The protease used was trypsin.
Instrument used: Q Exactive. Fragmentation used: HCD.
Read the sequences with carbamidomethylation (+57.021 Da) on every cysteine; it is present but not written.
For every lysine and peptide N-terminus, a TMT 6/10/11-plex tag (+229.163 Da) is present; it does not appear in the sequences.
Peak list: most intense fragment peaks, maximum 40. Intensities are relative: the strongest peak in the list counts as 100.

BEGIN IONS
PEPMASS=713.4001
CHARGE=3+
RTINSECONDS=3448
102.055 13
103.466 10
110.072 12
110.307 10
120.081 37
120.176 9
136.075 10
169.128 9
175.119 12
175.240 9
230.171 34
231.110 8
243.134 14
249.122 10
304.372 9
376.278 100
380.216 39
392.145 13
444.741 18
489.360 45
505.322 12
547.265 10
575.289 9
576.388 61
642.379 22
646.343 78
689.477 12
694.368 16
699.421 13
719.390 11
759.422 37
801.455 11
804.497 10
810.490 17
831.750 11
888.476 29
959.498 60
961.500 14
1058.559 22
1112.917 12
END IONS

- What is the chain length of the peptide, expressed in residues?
  15 amino acid residues.

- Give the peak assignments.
  376.278 y1 +K, 489.360 y2 +L, 576.388 y3 +S, 689.477 y4 +L, 804.497 y5 +D, 547.265 b3 +ADM, 646.343 b4 +V, 759.422 b5 +I, 888.476 b6 +E, 959.498 b7 +A, 1058.559 b8 +V, 243.134 internal-IE, 392.145 internal-FED, 102.055 Imm-E, 120.081 Imm-F, 230.171 intact tag

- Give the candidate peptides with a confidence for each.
  ADMVIEAVFEDLSLK (prob. 99%)

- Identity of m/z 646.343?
  Ion: b4. m/z: 646.343. Corresponds to the first 4 residues (ADMV), charge 1+.

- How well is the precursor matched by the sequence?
  Taking 713.3988 as the calculated m/z, the error equals +1.8 ppm.

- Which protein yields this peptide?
  Trifunctional enzyme subunit alpha, mitochondrial (HADHA, P40939), residues 441 to 455.